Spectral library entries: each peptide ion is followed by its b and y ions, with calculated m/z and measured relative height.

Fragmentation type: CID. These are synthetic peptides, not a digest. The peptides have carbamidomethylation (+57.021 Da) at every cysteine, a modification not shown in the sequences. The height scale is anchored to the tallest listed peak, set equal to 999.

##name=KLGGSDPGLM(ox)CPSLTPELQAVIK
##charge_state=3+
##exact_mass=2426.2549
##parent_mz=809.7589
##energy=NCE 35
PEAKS
#1 [242.186, 6] [b2]
#2 [260.197, 15] [y2]
#3 [299.208, 7] [b3]
#4 [328.174, 5] [b7²⁺]
#5 [336.226, 2] [y6²⁺]
#6 [356.229, 8] [b4]
#7 [359.265, 14] [y3]
#8 [400.747, 3] [y7²⁺]
#9 [413.227, 8] [b9²⁺]
#10 [430.302, 53] [y4]
#11 [443.261, 19] [b5]
#12 [449.274, 144] [y8²⁺]
#13 [499.798, 56] [y9²⁺]
#14 [556.340, 11] [y10²⁺]
#15 [558.288, 236] [b6]
#16 [558.361, 236] [y5]
#17 [566.760, 81] [b11²⁺]
#18 [615.286, 43] [b12²⁺]
#19 [648.382, 203] [y12²⁺]
#20 [655.341, 23] [b7]
#21 [658.802, 89] [b13²⁺]
#22 [671.445, 36] [y6]
#23 [712.362, 163] [b8]
#24 [715.344, 271] [b14²⁺]
#25 [728.397, 238] [y13²⁺]
#26 [765.868, 999] [b15²⁺]
#27 [800.488, 204] [y7]
#28 [801.915, 111] [y14²⁺]
#29 [814.395, 5] [b16²⁺]
#30 [825.446, 56] [b9]
#31 [858.457, 17] [y15²⁺]
#32 [878.916, 22] [b17²⁺]
#33 [886.968, 11] [y16²⁺]
#34 [897.540, 869] [y8]
#35 [935.458, 260] [b18²⁺]
#36 [935.494, 260] [y17²⁺]
#37 [972.482, 136] [b10]
#38 [993.008, 36] [y18²⁺]
#39 [998.588, 423] [y9]
#40 [999.487, 233] [b19²⁺]
#41 [1035.006, 46] [b20²⁺]
#42 [1036.524, 34] [y19²⁺]
#43 [1065.035, 23] [y20²⁺]
#44 [1093.545, 61] [y21²⁺]
#45 [1111.672, 66] [y10]
#46 [1132.513, 155] [b11]
#47 [1141.082, 33] [b22²⁺]
#48 [1150.087, 20] [y22²⁺]
#49 [1198.704, 25] [y11]
#50 [1229.565, 3] [b12]
#51 [1295.757, 87] [y12]
#52 [1316.597, 9] [b13]
#53 [1429.681, 32] [b14]
#54 [1455.788, 17] [y13]
#55 [1530.729, 34] [b15]
$$$$

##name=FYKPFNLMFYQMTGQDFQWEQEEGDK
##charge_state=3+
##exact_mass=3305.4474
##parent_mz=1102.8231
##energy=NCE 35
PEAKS
#1 [311.139, 18] [b2]
#2 [319.161, 65] [y3]
#3 [342.181, 6] [b5²⁺]
#4 [353.156, 15] [y6²⁺]
#5 [399.203, 26] [b6²⁺]
#6 [439.234, 100] [b3]
#7 [448.204, 144] [y4]
#8 [521.265, 34] [b8²⁺]
#9 [536.287, 44] [b4]
#10 [577.246, 240] [y5]
#11 [594.799, 48] [b9²⁺]
#12 [648.281, 61] [y10²⁺]
#13 [676.331, 45] [b10²⁺]
#14 [683.355, 81] [b5]
#15 [705.305, 376] [y6]
#16 [740.360, 74] [b11²⁺]
#17 [797.398, 119] [b6]
#18 [798.334, 122] [y13²⁺]
#19 [834.348, 775] [y7]
#20 [848.858, 131] [y14²⁺]
#21 [856.404, 137] [b13²⁺]
#22 [910.482, 199] [b7]
#23 [914.378, 331] [y15²⁺]
#24 [948.944, 120] [b15²⁺]
#25 [978.407, 278] [y16²⁺]
#26 [1006.458, 330] [b16²⁺]
#27 [1020.427, 999] [y8]
#28 [1041.523, 409] [b8]
#29 [1079.992, 328] [b17²⁺]
#30 [1133.473, 192] [y18²⁺]
#31 [1144.021, 77] [b18²⁺]
#32 [1148.485, 379] [y9]
#33 [1188.591, 329] [b9]
#34 [1237.061, 143] [b19²⁺]
#35 [1255.536, 96] [y20²⁺]
#36 [1295.554, 438] [y10]
#37 [1301.582, 202] [b20²⁺]
#38 [1312.557, 34] [y21²⁺]
#39 [1351.654, 215] [b10]
#40 [1365.611, 178] [b21²⁺]
#41 [1410.581, 436] [y11]
#42 [1434.618, 204] [y23²⁺]
#43 [1479.713, 196] [b11]
#44 [1494.654, 104] [b23²⁺]
#45 [1498.665, 88] [y24²⁺]
#46 [1538.639, 108] [y12]
#47 [1580.678, 120] [b25²⁺]
#48 [1595.661, 330] [y13]
#49 [1610.753, 121] [b12]
#50 [1696.708, 186] [y14]
#51 [1711.801, 84] [b13]
#52 [1768.823, 35] [b14]
#53 [1827.749, 101] [y15]
#54 [1896.881, 18] [b15]
#55 [1955.808, 26] [y16]
$$$$

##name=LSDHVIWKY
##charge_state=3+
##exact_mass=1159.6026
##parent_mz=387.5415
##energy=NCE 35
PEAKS
#1 [182.081, 999] [y1]
#2 [201.123, 6] [b2]
#3 [227.108, 5] [b4²⁺]
#4 [305.173, 4] [y4²⁺]
#5 [316.150, 3] [b3]
#6 [333.184, 1] [b6²⁺]
#7 [354.708, 6] [y5²⁺]
#8 [453.209, 3] [b4]
#9 [480.751, 22] [y7²⁺]
#10 [490.272, 4] [b8²⁺]
#11 [496.255, 5] [y3]
#12 [524.267, 84] [y8²⁺]
#13 [552.278, 3] [b5]
#14 [609.340, 9] [y4]
#15 [708.408, 1] [y5]
#16 [851.441, 1] [b7]
$$$$

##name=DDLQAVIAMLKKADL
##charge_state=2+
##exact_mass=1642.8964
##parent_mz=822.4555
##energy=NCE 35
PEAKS
#1 [231.061, 2] [b2]
#2 [247.129, 4] [y2]
#3 [318.166, 6] [y3]
#4 [344.145, 77] [b3]
#5 [445.262, 16] [y8²⁺]
#6 [446.261, 221] [y4]
#7 [472.204, 61] [b4]
#8 [543.241, 323] [b5]
#9 [551.339, 11] [y10²⁺]
#10 [574.356, 255] [y5]
#11 [586.857, 56] [y11²⁺]
#12 [642.309, 530] [b6]
#13 [650.886, 172] [y12²⁺]
#14 [687.440, 381] [y6]
#15 [699.395, 293] [b13²⁺]
#16 [707.429, 581] [y13²⁺]
#17 [755.393, 186] [b7]
#18 [756.908, 999] [b14²⁺]
#19 [764.942, 348] [y14²⁺]
#20 [826.430, 73] [b8]
#21 [889.518, 614] [y8]
#22 [957.471, 162] [b9]
#23 [1002.602, 785] [y9]
#24 [1070.555, 154] [b10]
#25 [1101.670, 333] [y10]
#26 [1172.707, 307] [y11]
#27 [1198.650, 10] [b11]
#28 [1300.766, 37] [y12]
#29 [1326.745, 65] [b12]
#30 [1397.782, 10] [b13]
#31 [1413.850, 64] [y13]
#32 [1512.809, 2] [b14]
$$$$

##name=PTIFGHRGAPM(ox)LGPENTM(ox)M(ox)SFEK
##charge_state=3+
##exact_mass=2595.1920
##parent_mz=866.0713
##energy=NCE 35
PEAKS
#1 [276.155, 43] [y2]
#2 [312.192, 37] [b3]
#3 [327.174, 29] [b6²⁺]
#4 [329.149, 66] [y5²⁺]
#5 [405.224, 34] [b7²⁺]
#6 [423.224, 22] [y3]
#7 [453.191, 42] [y7²⁺]
#8 [459.260, 88] [b4]
#9 [469.254, 116] [b9²⁺]
#10 [510.212, 145] [y8²⁺]
#11 [510.256, 145] [y4]
#12 [516.282, 78] [b5]
#13 [591.298, 296] [b11²⁺]
#14 [623.260, 213] [y10²⁺]
#15 [647.840, 116] [b12²⁺]
#16 [651.771, 144] [y11²⁺]
#17 [653.341, 151] [b6]
#18 [657.291, 104] [y5]
#19 [676.351, 433] [b13²⁺]
#20 [708.313, 132] [y12²⁺]
#21 [781.830, 192] [y13²⁺]
#22 [789.398, 244] [b15²⁺]
#23 [804.327, 168] [y6]
#24 [809.442, 999] [b7]
#25 [830.357, 836] [y14²⁺]
#26 [846.420, 205] [b16²⁺]
#27 [865.875, 37] [y15²⁺]
#28 [866.463, 25] [b8]
#29 [894.386, 37] [y16²⁺]
#30 [905.374, 85] [y7]
#31 [937.500, 554] [b9]
#32 [970.461, 99] [b18²⁺]
#33 [972.437, 141] [y17²⁺]
#34 [1019.417, 154] [y8]
#35 [1034.553, 54] [b10]
#36 [1040.966, 150] [y18²⁺]
#37 [1069.477, 246] [y19²⁺]
#38 [1143.011, 305] [y20²⁺]
#39 [1148.460, 102] [y9]
#40 [1161.029, 165] [b21²⁺]
#41 [1181.588, 98] [b11]
#42 [1199.553, 181] [y21²⁺]
#43 [1225.551, 215] [b22²⁺]
#44 [1245.513, 125] [y10]
#45 [1250.077, 28] [y22²⁺]
#46 [1294.672, 75] [b12]
#47 [1302.534, 201] [y11]
#48 [1351.694, 130] [b13]
#49 [1415.618, 32] [y12]
#50 [1448.747, 20] [b14]
#51 [1659.706, 22] [y14]
#52 [1787.765, 13] [y16]
$$$$

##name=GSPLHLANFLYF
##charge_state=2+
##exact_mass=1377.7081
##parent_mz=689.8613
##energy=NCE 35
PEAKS
#1 [242.114, 1] [b3]
#2 [329.150, 295] [y2]
#3 [355.198, 6] [b4]
#4 [395.714, 1] [b8²⁺]
#5 [442.234, 48] [y3]
#6 [469.248, 8] [b9²⁺]
#7 [492.257, 22] [b5]
#8 [512.766, 3] [y8²⁺]
#9 [525.790, 104] [b10²⁺]
#10 [569.308, 4] [y9²⁺]
#11 [605.341, 40] [b6]
#12 [607.322, 999] [b11²⁺]
#13 [617.835, 170] [y10²⁺]
#14 [661.351, 13] [y11²⁺]
#15 [676.378, 75] [b7]
#16 [703.345, 15] [y5]
#17 [774.382, 19] [y6]
#18 [790.421, 86] [b8]
#19 [887.466, 23] [y7]
#20 [937.489, 176] [b9]
#21 [1024.525, 19] [y8]
#22 [1050.573, 689] [b10]
#23 [1137.609, 2] [y9]
#24 [1213.636, 42] [b11]
#25 [1234.662, 8] [y10]
$$$$